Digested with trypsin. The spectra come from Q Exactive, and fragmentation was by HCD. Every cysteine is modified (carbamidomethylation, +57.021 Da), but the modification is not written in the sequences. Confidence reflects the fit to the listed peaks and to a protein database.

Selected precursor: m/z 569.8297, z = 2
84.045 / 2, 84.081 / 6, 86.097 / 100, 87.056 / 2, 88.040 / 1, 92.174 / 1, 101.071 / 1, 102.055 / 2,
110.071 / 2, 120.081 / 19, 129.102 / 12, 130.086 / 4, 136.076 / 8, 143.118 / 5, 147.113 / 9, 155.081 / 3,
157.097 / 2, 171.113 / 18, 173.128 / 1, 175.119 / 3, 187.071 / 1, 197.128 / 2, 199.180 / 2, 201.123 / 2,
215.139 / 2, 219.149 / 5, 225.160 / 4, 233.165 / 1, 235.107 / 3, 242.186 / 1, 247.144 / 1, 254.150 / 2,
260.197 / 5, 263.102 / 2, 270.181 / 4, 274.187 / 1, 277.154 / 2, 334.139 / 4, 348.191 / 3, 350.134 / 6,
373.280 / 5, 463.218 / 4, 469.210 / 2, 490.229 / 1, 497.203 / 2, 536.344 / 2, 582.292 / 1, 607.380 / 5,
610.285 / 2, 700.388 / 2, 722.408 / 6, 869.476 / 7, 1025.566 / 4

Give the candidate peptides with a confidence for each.
IGVFDAYLIK 0.99

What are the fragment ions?
imm(K-NH3) 84.081, imm(L/I) 86.097, imm(D) 88.040, imm(F) 120.081, y1-H2O 129.102, y1-NH3 130.086, imm(Y) 136.076, a2 143.118, y1 147.113, internal GV 157.097, b2 171.113, internal DA 187.071, internal VF-CO 219.149, internal AY 235.107, a3 242.186, internal VF 247.144, y2 260.197, internal FD 263.102, b3 270.181, internal YL 277.154, internal FDA 334.139, internal AYL 348.191, internal DAY 350.134, y3 373.280, internal DAYL 463.218, internal FDAY 497.203, y4 536.344, y5 607.380, y6 722.408, y7 869.476, y9 1025.566

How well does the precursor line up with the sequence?
Calc. m/z 569.8290, error +1.3 ppm.

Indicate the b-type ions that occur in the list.
b2 and b3.